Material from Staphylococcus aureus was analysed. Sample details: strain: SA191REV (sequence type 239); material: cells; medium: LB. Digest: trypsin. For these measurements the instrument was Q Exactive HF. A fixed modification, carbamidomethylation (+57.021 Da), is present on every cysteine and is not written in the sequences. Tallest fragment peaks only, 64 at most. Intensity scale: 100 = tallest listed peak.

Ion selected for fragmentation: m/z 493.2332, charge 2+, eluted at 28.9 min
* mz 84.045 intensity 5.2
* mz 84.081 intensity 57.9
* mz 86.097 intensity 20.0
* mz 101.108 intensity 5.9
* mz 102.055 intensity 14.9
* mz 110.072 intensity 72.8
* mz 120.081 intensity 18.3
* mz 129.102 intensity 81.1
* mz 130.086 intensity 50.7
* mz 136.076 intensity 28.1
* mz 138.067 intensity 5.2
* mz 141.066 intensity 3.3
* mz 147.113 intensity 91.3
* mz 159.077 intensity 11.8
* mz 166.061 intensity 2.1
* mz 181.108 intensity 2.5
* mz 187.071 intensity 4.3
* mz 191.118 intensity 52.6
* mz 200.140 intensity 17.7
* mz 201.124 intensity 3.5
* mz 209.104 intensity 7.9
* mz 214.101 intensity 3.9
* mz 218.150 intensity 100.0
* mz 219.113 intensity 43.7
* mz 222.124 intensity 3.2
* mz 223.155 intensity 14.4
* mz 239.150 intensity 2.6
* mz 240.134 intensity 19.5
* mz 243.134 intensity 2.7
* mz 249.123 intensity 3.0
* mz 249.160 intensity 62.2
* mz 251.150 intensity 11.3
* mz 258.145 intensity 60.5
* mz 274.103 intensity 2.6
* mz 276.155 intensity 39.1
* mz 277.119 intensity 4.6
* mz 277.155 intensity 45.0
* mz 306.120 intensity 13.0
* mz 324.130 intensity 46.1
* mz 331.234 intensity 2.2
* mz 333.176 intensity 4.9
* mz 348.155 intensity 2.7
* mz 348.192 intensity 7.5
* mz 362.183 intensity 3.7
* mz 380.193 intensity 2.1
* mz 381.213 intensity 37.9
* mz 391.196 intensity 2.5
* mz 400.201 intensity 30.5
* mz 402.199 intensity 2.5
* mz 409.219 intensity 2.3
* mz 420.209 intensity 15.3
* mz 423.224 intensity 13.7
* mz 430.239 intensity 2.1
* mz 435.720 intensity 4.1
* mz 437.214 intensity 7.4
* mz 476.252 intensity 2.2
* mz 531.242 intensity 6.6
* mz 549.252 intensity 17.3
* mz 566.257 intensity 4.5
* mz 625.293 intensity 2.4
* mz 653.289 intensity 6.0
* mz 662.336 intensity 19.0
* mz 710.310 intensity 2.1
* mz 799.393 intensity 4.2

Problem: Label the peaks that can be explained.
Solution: 147.11: y1 +K | 276.16: y2 +E | 333.18: y3 +G | 420.21: y4 +S | 549.25: y5 +E | 662.34: y6 +I | 799.39: y7 +H | 400.20: y7^2+ | 435.72: y8^2+ +A | 187.07: b2 +DA | 324.13: b3 +H | 437.21: b4 +I | 219.11: b4^2+ | 566.26: b5 +E | 653.29: b6 +S | 710.31: b7 +G | 129.10: y1-H2O | 130.09: y1-NH3 | 258.15: y2-H2O | 402.20: y4-H2O | 531.24: y5-H2O | 391.20: y7-H2O^2+ | 306.12: b3-H2O | 159.08: a2 | 409.22: a4 | 625.29: a6 | 181.11: int(AH-CO) | 209.10: int(AH) | 223.16: int(HI-CO) | 243.13: int(IE) | 251.15: int(HI) | 274.10: int(ESG) | 362.18: int(HIE-H2O) | 380.19: int(HIE) | 84.05: immonium E-H2O | 84.08: immonium K-NH3 | 86.10: immonium L/I | 101.11: immonium K | 102.06: immonium E | 110.07: immonium H

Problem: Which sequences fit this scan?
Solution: DAHIESGEK (0.99)

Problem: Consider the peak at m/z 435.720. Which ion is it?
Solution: mz=435.720; ion=y8^2+; description=the last 8 residues (AHIESGEK), charge 2+

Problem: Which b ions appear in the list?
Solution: b2, b3, b4, b5, b6 and b7.